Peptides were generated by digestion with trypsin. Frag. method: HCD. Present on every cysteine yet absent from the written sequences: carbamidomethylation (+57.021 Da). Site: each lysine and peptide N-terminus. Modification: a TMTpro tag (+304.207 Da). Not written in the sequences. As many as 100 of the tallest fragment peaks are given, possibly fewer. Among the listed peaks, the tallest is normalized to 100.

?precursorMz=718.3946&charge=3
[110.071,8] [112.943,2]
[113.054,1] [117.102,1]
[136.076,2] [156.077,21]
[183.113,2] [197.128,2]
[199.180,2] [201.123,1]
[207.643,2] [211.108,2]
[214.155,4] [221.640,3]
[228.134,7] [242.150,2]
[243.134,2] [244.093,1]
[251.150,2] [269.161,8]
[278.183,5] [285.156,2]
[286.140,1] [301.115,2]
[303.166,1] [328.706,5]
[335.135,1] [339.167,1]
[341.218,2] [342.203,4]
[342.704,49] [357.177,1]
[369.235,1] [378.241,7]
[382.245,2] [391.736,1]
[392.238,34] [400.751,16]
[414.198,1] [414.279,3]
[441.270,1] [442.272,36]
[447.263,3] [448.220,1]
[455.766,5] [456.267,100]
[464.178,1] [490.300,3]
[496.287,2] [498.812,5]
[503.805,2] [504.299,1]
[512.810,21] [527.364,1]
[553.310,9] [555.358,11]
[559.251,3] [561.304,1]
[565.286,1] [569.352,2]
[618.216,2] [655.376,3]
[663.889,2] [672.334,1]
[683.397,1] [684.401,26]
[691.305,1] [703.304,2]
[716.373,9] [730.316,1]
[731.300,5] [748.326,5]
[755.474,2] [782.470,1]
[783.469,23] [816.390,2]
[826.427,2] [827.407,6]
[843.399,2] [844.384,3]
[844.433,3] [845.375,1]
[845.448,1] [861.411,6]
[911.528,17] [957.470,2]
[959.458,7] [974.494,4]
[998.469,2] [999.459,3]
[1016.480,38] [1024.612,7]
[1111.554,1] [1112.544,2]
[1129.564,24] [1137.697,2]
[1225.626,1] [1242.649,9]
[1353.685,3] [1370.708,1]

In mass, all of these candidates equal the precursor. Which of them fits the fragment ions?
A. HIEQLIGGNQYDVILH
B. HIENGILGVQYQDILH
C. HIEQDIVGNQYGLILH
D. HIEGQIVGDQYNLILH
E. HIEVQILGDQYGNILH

E; HIEVQILGDQYGNILH. The b and y ion matches total 9 for A, 10 for B, 9 for C, 9 for D and 28 for E.

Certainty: almost certain, 99%
Peaks accounted for: b5(2+) 456.267, b3(2+) 342.704, y9 1016.480, b1 442.272, b4(2+) 392.238, b3 684.401, y10 1129.564, b4 783.469, b6(2+) 512.810, y1 156.077, b5 911.528, b2 555.358, y5 553.310, y11 1242.649, y6 716.373, imm. H 110.071, y2 269.161, y8 959.458, b6 1024.612, internal VQ 228.134, y7-NH3 827.407, b2(2+) 278.183, internal IEV 342.203, internal QI-CO 214.155, b5-H2O(2+) 447.263, y12-NH3 1353.685, b1(2+) 221.640, y9-NH3 999.459, a1 414.279, b9(2+) 655.376, y7 844.433, y3 382.245, internal GDQ 301.115, b7(2+) 569.352, internal GNI 285.156, y9-H2O 998.469, internal IE 243.134, a4 755.474, imm. Y 136.076, b7 1137.697, internal QI 242.150, y10-NH3 1112.544, internal VQI 341.218, y2-H2O 251.150, y4 496.287, b6-H2O(2+) 503.805, y10-H2O 1111.554, internal DQ 244.093, b6-NH3(2+) 504.299, internal YGN 335.135, internal LGDQ 414.198, a2 527.364, internal EVQ 357.177, internal EVQ-H2O 339.167, internal LGD 286.140, y10(2+) 565.286, internal YGNI 448.220, internal GDQY 464.178, y12 1370.708, y11-NH3 1225.626